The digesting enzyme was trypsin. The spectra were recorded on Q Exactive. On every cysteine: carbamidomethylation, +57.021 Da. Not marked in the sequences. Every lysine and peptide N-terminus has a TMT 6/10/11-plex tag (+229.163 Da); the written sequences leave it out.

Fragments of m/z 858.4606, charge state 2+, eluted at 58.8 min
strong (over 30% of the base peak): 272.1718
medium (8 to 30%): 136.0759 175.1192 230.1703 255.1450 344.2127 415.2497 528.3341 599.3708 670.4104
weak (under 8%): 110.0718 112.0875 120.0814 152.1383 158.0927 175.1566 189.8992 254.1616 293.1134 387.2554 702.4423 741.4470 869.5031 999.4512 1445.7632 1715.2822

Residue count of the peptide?
It contains 14 residues.

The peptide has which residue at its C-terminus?
R = arginine.

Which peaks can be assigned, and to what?
112.0875 is Imm-R-NH3, 120.0814 is Imm-F, 158.0927 is y1-NH3, 175.1192 is y1, 230.1703 is whole tag, 254.1616 is y2-H2O, 255.1450 is y2-NH3, 272.1718 is y2, 344.2127 is b1, 387.2554 is a2, 415.2497 is b2, 528.3341 is b3, 599.3708 is b4, 670.4104 is b5, 741.4470 is b6, 869.5031 is b7

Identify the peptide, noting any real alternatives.
NALAAAQFLEADPR
How sure: 99%

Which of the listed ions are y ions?
y1 and y2.

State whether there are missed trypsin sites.
No, none.

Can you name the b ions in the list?
b1, b2, b3, b4, b5, b6 and b7.

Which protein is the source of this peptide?
Cystathionine gamma-lyase (cth, F1QPF7), residues 275 to 288.